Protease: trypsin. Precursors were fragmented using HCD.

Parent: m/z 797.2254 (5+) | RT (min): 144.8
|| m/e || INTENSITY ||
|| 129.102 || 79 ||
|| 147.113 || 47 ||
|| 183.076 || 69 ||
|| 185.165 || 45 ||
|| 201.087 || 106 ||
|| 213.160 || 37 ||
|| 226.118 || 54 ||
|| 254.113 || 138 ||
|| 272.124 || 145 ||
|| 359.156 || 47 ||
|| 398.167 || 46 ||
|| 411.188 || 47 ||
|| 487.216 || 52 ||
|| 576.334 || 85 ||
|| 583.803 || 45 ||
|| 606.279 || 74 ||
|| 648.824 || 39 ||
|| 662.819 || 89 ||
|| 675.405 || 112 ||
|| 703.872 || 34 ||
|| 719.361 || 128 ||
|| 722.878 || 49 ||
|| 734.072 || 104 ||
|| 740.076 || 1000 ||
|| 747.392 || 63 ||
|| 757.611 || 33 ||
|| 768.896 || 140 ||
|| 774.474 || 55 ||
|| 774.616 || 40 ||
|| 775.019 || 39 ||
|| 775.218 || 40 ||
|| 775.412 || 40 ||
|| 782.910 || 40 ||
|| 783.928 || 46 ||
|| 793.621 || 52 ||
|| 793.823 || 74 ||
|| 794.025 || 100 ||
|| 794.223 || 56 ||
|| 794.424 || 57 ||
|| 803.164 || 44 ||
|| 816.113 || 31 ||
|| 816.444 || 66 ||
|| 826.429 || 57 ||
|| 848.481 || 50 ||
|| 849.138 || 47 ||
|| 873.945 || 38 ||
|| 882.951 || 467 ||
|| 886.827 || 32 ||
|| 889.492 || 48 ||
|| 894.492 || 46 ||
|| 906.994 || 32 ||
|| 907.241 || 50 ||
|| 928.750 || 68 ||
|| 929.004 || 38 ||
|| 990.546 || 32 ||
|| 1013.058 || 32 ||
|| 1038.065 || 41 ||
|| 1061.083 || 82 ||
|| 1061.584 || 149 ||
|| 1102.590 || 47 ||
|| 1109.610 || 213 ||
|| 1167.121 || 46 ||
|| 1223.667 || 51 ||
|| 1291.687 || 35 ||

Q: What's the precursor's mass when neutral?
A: 3981.091 Da, found by subtracting 1.00728 from the m/z and multiplying the difference by 5.

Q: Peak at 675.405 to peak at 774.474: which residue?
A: Taking the difference yields 99.069, in agreement with valine (V), residue mass 99.068.

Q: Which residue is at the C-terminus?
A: Lysine (K).

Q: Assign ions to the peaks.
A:
147.113: y1+ +K
576.334: y5+
675.405: y6+ +V
774.474: y7+ +V
889.492: y8+ +D
990.546: y9+ +T
1291.687: y12+ +GPF
783.928: y14++ +FK
1061.083: y19++
1109.610: y20++ +P
740.076: y20+++
1167.121: y21++ +D
1223.667: y22++ +L
816.113: y22+++
849.138: y23+++ +V
886.827: y24+++ +L
774.616: y36^5
201.087: b2+ +(ac)-AS
272.124: b3+ +A
359.156: b4+ +S
487.216: b6+ +GA
606.279: b12++
662.819: b13++ +I
719.361: b14++ +L
768.896: b15++ +V
882.951: b17++ +LD
129.102: y1-H2O+
775.412: y14-NH3++
183.076: b2-H2O+
254.113: b3-H2O+
398.167: b5-H2O+
873.945: b17-H2O++
793.621: precursor-H2O^5
793.823: precursor-NH3^5
185.165: internal-LV-CO
213.160: internal-LV
411.188: internal-DPPT
794.025: precursor-NH3^5 isotope
794.223: precursor-NH3^5 2nd isotope
794.424: precursor-NH3^5 3rd isotope
816.444: y22+++ isotope
1061.584: y19++ isotope

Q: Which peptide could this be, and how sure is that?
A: (ac)-ASASGAMAKHEQILVLDPPTDLKFKGPFTDVVTTNLK, 99%